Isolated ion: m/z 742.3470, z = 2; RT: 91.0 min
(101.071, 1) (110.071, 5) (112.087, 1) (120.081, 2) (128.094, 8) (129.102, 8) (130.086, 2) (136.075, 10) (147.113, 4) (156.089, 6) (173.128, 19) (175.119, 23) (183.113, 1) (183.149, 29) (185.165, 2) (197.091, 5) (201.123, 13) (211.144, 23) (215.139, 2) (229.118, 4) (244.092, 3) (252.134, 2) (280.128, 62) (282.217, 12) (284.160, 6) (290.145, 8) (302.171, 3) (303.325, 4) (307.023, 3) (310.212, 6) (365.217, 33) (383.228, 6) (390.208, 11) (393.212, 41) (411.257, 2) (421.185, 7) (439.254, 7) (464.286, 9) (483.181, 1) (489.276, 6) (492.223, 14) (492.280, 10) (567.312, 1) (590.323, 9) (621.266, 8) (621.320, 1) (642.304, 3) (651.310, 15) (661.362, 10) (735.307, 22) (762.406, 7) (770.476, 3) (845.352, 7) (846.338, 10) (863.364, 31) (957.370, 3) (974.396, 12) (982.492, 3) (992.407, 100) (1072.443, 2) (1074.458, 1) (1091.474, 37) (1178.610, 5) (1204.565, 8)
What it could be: {"[Gln->pyro-Glu]-QAPLVEQNEAMDR": "99%"}
PTMs: cyclisation to pyroglutamate on the N-terminus
Elemental formula: C61H98N18O23S
Error: +1.5 ppm
Matched intensity: 77%
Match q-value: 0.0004
Precursor neutral mass: 1482.679 Da
Residues the ladder does not order: Q1-A2
Fragment assignments:
101.071	Imm-Q
112.087	Imm-R-NH3
175.119	y1
183.149	int. PL-CO
201.123	int. VE-CO
211.144	int. PL
229.118	int. VE
244.092	int. NE
252.134	a3
280.128	b3
290.145	y2
310.212	int. PLV
365.217	a4
393.212	b4
421.185	y3
439.254	int. PLVE
464.286	a5
492.223	y4
492.280	b5
567.312	int. PLVEQ
621.266	y5
621.320	b6
642.304	y11-H2O²⁺
651.310	y11²⁺
735.307	y6
845.352	y7-H2O
846.338	y7-NH3
863.364	y7
974.396	y8-H2O
992.407	y8
1074.458	y9-NH3
1091.474	y9
1204.565	y10

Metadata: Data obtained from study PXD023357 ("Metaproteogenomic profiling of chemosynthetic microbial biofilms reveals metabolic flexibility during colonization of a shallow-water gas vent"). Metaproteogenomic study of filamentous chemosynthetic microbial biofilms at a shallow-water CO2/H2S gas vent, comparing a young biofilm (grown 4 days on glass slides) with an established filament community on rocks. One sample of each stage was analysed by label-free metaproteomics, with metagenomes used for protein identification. Experimental condition: organism: microbial mat metagenome (Epsilon- and Gammaproteobacteria); material: filamentous microbial biofilm; setting: shallow-water marine gas vent, about 3 m depth; extract: total protein, Laemmli buffer and urea, in-gel trypsin digest; method: label-free nanoLC-MS/MS, C18, Q Exactive HF, data-dependent acquisition. Peptides were generated by digestion with trypsin.